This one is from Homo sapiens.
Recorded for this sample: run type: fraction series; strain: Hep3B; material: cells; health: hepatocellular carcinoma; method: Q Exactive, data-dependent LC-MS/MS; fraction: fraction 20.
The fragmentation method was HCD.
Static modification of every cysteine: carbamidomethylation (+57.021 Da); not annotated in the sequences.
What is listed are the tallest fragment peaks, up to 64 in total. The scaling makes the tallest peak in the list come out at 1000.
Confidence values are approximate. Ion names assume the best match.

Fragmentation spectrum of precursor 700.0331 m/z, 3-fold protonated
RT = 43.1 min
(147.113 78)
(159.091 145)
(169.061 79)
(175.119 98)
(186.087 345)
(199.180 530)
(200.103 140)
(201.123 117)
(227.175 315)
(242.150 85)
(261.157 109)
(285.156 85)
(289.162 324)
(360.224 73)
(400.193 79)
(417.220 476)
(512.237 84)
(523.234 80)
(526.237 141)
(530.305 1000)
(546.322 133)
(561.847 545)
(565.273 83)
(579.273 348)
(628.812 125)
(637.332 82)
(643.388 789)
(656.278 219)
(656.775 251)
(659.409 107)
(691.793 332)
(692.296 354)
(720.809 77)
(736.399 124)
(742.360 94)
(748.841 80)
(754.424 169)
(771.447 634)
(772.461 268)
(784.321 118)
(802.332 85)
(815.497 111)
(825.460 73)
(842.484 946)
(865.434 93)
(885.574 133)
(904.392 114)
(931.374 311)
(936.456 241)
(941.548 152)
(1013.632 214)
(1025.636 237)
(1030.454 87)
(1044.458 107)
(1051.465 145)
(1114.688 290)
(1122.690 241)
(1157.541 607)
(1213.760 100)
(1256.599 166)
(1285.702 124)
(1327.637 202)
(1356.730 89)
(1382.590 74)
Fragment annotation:
175.119,y1
289.162,y3
417.220,y4
530.305,y5
643.388,y6
771.447,y7
842.484,y8
941.548,y9
1356.730,y13
936.456,y17(2+)
227.175,b2
1157.541,b10
579.273,b10(2+)
1256.599,b11
628.812,b11(2+)
1327.637,b12
400.193,y4-NH3
754.424,y7-NH3
825.460,y8-NH3
199.180,a2
186.087,internal QG
200.103,internal AQ
242.150,internal QL
Leading candidate: LLFACHATNEVAQLIQGGR
Assignment confidence: 0.99
Mods: only the fixed ones; Elemental formula: C91H148N28O27S; Monoisotopic mass: 2097.0789 Da; From protein: Mitochondrial pyruvate carrier 1 (MPC1, Q9Y5U8); Residues: 79-97; Observed mass: 2097.077 Da; Order taken from the database: F3-H6, A7-E10